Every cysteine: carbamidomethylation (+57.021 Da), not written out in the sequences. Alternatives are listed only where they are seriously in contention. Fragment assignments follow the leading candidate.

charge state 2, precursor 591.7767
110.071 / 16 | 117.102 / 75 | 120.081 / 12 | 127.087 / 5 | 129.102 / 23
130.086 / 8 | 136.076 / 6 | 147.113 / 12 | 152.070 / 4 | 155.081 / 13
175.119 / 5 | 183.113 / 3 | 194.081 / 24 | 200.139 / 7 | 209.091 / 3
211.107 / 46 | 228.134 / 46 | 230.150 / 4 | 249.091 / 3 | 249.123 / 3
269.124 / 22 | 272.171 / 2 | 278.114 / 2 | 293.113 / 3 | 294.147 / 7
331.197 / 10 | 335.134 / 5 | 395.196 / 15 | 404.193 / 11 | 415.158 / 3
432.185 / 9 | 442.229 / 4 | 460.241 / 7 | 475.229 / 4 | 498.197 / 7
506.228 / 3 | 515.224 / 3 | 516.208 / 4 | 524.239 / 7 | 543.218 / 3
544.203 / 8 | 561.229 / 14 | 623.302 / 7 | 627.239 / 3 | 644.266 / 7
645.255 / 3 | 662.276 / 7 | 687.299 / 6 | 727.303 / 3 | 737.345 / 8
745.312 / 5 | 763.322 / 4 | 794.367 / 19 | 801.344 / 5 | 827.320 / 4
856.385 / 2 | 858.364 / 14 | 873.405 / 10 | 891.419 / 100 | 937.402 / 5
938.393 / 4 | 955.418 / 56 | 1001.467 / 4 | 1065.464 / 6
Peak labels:
y1	147.113
y2	294.147
y3	395.196
y4	524.239
y5	687.299
y6	801.344
y7	858.364
y8	955.418
b2	228.134
y1-H2O	129.102
y1-NH3	130.086
y2-CH4SO	230.150
y3-CH4SO	331.197
y4-CH4SO	460.241
y4-H2O	506.228
y5-CH4SO	623.302
y6-CH4SO	737.345
y7-CH4SO	794.367
y8-CH4SO	891.419
y8-H2O	937.402
y8-NH3	938.393
y9-H2O	1065.464
b2-NH3	211.107
a2	200.139
internal PGN	269.124
internal GNY	335.134
internal PGNY	432.185
internal PGNYE	561.229
internal PGNYET	662.276
imm(Y)	136.076
Interpretation: VQPGNYETM[Oxidation]K
Confidence: 99%
Alternative assignments: none
Modified residues: oxidation on M9
Chemical formula: C50H79N13O18S
Calculated mass: 1181.5387 Da
Precursor mass error: +0.1 ppm
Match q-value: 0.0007
Order not fixed by the main ion series: V1-Q2

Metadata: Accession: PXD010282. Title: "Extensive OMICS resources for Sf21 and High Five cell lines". The study covers Spodoptera frugiperda and Trichoplusia ni. The sample: strain: Sf21; material: cells; extract: tryptic peptides, high pH reversed-phase prefractionated; method: MaxQuant Andromeda peak list, HCD FTMS. Cleaved with trypsin. These are deconvoluted peaks, so an ion of higher charge, the precursor included, can appear at its 1+ m/z.